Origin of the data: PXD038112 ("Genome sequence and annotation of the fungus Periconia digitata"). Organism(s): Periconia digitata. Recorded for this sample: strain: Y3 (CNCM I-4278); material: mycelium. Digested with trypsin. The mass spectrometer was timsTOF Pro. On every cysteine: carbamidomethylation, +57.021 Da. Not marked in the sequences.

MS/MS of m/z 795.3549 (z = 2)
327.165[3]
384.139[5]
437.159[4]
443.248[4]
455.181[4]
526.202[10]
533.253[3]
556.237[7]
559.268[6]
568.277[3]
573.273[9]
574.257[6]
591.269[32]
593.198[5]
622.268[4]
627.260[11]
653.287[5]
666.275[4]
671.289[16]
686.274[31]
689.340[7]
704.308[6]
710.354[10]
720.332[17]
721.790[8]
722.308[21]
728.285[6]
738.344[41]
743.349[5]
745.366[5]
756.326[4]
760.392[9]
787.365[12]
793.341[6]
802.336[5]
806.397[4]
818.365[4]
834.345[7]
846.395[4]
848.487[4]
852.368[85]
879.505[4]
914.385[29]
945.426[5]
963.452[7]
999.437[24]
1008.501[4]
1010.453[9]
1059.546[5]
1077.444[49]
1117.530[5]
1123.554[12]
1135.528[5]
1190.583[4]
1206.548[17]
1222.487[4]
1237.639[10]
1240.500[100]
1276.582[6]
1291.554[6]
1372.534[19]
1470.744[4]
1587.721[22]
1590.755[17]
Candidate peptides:
#1 TVNFEFPQTAASDY (confidence 0.90)
Mods: none; Formula: C72H100N16O25; Precursor error: -5.9 ppm; Matched intensity: 31%; Bond coverage: 5 of 13; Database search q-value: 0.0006; Order not fixed by the main ion series: T1-E5, P7-Q8, T9-A10, S12-Y14
Ions assigned: y3 (384.139), y4 (455.181), y6 (627.260), y8 (852.368), y9 (999.437), b5 (591.269), b6 (738.344), b8 (963.452), b10 (1135.528), y4-18 (437.159), b6-18 (720.332), b7-17 (818.365), b10-18 (1117.530), b12-17 (1276.582), internal PQT (327.165)